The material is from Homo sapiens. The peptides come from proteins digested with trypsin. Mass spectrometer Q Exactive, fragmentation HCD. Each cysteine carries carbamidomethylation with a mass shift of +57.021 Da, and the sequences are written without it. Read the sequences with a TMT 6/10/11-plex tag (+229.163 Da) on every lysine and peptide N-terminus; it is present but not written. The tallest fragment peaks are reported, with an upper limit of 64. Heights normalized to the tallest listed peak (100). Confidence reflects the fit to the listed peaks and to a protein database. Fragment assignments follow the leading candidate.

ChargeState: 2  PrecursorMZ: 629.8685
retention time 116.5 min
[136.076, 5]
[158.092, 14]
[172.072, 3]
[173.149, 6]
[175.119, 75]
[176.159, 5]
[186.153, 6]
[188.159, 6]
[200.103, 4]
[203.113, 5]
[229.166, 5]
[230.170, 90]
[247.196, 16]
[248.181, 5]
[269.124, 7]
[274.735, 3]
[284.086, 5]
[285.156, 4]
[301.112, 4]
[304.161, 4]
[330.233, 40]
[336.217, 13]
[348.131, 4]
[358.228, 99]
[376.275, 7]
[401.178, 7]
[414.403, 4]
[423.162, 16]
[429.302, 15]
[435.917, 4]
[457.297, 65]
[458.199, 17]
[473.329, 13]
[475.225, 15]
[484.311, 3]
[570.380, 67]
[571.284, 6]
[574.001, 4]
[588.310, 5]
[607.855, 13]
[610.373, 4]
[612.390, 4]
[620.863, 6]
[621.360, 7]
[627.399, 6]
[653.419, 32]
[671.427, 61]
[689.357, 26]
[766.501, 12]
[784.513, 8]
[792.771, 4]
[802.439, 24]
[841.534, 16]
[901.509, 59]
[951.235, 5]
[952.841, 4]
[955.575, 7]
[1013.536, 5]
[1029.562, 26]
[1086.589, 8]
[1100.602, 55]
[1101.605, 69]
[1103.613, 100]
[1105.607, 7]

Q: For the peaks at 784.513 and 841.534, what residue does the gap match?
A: Spacing 57.021 -> glycine (G), residue mass 57.021.

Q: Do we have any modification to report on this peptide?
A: No, nothing to report.

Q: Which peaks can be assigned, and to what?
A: 158.092 = y1-NH3; 172.072 = int(GN); 175.119 = y1; 230.170 = intact tag; 285.156 = int(IGN); 301.112 = int(GNE); 304.161 = y2; 330.233 = a1; 358.228 = b1; 401.178 = y3-NH3; 429.302 = a2; 457.297 = b2; 458.199 = y4-NH3; 475.225 = y4; 570.380 = b3; 571.284 = y5-NH3; 588.310 = y5; 620.863 = precursor-H2O++; 621.360 = precursor-NH3++; 653.419 = b4-H2O; 671.427 = b4; 689.357 = y6; 766.501 = b5-H2O; 784.513 = b5; 802.439 = y7; 841.534 = b6; 901.509 = y8; 955.575 = b7

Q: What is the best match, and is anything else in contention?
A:
1) QVITIGNER (confident)